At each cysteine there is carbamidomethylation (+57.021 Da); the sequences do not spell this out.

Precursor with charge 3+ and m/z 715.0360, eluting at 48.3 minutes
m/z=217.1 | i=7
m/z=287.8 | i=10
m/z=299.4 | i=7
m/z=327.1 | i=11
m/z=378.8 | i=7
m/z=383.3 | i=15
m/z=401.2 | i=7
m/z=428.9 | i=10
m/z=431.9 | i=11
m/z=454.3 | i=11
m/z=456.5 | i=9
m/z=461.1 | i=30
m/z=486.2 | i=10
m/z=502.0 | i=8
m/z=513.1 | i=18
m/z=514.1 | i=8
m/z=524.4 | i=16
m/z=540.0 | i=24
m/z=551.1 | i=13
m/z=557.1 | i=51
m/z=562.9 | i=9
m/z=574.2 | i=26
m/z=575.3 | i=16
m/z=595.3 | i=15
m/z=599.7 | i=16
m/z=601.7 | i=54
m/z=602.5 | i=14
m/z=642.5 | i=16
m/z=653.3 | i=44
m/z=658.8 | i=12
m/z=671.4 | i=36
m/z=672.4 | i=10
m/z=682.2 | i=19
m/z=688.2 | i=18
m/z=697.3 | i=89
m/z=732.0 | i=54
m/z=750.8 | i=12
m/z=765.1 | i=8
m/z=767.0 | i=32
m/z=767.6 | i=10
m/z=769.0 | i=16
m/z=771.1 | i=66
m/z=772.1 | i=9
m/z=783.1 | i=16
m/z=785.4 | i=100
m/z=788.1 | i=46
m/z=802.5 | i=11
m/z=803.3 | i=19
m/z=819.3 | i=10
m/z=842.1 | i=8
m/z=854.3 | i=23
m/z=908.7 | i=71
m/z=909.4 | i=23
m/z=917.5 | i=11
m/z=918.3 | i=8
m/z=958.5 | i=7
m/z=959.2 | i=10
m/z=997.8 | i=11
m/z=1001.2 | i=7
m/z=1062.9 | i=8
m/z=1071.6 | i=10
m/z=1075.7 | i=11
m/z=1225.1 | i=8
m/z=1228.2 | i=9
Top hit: YYELLSSKELDDILDAGAK
Confidence in the match: 0.99
PTMs: none | Molecular formula: C96H151N21O34 | Theoretical neutral mass: 2142.0732 Da | Precursor mass error: +6.0 ppm | Intensity explained: 36% | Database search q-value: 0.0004 | Protein: Tryptophan--tRNA ligase (trpS, A0A2T5IQZ5) | Observed mass: 2142.086 Da | Order not shown by the fragments: E3-L4, S7-E9, D12-I13, D15-K19
Peak annotations:
y6^2+	287.8
b2	327.1
y5	461.1
b4-H2O	551.1
b9^2+	557.1
y6	574.2
b11^2+	671.4
b5	682.2
y13^2+	688.2
b13^2+	785.4
y15^2+	788.1
y8	802.5
b14^2+	842.1
y17^2+	908.7
y9	917.5
y9 13C	918.3

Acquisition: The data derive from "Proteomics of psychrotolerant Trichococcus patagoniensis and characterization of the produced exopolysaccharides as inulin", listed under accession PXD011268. The sample comes from Trichococcus patagoniensis. Experimental condition: strain: DSM 18806T; material: cells; treatment: growth at 30 °C; extract: French press lysate, in-gel tryptic digest; fraction: gel slice c. The digest was prepared with trypsin. Spectra were recorded on LTQ Orbitrap using CID fragmentation. The fragment scans are low resolution (about ±0.5 m/z).